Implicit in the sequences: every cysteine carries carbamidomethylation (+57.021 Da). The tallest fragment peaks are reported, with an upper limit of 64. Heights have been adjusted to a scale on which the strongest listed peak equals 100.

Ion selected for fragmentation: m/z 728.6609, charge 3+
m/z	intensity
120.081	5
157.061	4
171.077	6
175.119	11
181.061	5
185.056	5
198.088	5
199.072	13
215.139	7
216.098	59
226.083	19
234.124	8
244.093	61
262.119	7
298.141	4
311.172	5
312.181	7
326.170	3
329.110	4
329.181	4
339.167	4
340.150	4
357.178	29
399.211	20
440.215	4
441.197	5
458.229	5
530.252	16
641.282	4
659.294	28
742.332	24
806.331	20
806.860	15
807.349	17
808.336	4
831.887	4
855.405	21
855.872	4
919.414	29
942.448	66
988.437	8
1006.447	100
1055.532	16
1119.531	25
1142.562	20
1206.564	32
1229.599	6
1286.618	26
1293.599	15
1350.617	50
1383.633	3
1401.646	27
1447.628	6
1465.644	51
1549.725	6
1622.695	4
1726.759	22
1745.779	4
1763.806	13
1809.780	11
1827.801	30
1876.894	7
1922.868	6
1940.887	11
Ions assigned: 1006.447 y8, 942.448 y8-CH4SO, 244.093 b2, 216.098 a2, 1465.644 y13, 1350.617 y12, 1206.564 y10, 1827.801 y16, 919.414 y7, 357.178 b3, 659.294 y5, 1401.646 y13-CH4SO, 1286.618 y12-CH4SO, 1119.531 y9, 742.332 y6-CH4SO, 1726.759 y15, 806.331 y6, 1142.562 y10-CH4SO, 399.211 y3, 226.083 b2-H2O, 1055.532 y9-CH4SO, 530.252 y4, 806.860 y14++, 1293.599 y11, 1763.806 y16-CH4SO, 1809.780 y16-H2O, 1940.887 y17, 175.119 y1, 234.124 int(NF-CO), 988.437 y8-H2O, 312.181 y2, 1876.894 y17-CH4SO, 262.119 int(NF), 215.139 int(LT), 1922.868 y17-H2O, 1447.628 y13-H2O, 1229.599 y11-CH4SO, 458.229 b4, 441.197 b4-NH3, 120.081 imm(F), 339.167 b3-H2O, 340.150 b3-NH3, 641.282 y5-H2O, 440.215 b4-H2O, 329.181 a3
Sequences that fit:
#1 NELTNFDGSSISLM(ox)EMSHR (0.99)
Chemical formula: C89H142N26O34S2; Matched intensity: 88%; Cleavages seen: 17 of 18; Protein match: Phosphoserine aminotransferase (LOC113500574, A0A7E5W997); Species: Trichoplusia ni; Neutral mass: 2182.961 Da; Order not shown by the fragments: N1-E2

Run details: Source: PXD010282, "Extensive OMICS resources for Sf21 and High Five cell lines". Organisms in this study: Spodoptera frugiperda and Trichoplusia ni. Sample conditions: strain: High Five; material: cells; extract: tryptic peptides, high pH reversed-phase prefractionated; method: MaxQuant Andromeda peak list, HCD FTMS. The proteins underwent trypsin digestion. Fragment m/z values are singly charged equivalents where a charge could be assigned, and as recorded otherwise.